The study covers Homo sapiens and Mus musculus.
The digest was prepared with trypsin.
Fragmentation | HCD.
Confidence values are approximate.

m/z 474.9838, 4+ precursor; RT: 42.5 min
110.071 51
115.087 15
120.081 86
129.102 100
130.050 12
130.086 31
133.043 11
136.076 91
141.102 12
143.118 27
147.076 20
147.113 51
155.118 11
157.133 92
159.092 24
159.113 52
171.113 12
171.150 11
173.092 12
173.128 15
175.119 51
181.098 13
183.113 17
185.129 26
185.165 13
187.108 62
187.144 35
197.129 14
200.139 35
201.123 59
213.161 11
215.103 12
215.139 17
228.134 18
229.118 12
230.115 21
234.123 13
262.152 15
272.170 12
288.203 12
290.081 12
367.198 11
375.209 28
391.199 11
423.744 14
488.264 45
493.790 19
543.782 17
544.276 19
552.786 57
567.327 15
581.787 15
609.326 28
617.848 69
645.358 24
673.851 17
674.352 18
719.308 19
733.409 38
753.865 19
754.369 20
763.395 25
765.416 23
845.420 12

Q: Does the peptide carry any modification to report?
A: Yes. Mods: carbamidomethylation on C4.

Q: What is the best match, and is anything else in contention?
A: {"NLYC[Carbamidomethyl]ELEELQHHRR": "99%"}

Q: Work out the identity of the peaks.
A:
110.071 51 immonium H
115.087 15 none
120.081 86 none
129.102 100 none
130.050 12 none
130.086 31 none
133.043 11 immonium C(cam)
136.076 91 immonium Y
141.102 12 none
143.118 27 none
147.076 20 none
147.113 51 none
155.118 11 none
157.133 92 none
159.092 24 none
159.113 52 none
171.113 12 none
171.150 11 none
173.092 12 none
173.128 15 none
175.119 51 y1
181.098 13 none
183.113 17 none
185.129 26 none
185.165 13 none
187.108 62 none
187.144 35 none
197.129 14 none
200.139 35 a2
201.123 59 none
213.161 11 none
215.103 12 none
215.139 17 none
228.134 18 b2
229.118 12 none
230.115 21 none
234.123 13 none
262.152 15 none
272.170 12 none
288.203 12 none
290.081 12 none
367.198 11 y5++
375.209 28 none
391.199 11 b3
423.744 14 y6++
488.264 45 y7++
493.790 19 none
543.782 17 y8-H2O++
544.276 19 y8-NH3++
552.786 57 y8++
567.327 15 none
581.787 15 none
609.326 28 y9++
617.848 69 none
645.358 24 none
673.851 17 y10++
674.352 18 y10++ 13C
719.308 19 none
733.409 38 none
753.865 19 y11++
754.369 20 y11++ 13C
763.395 25 none
765.416 23 none
845.420 12 none

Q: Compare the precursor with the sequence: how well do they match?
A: Against the calculated m/z of 474.9838, the error is 0.0 ppm.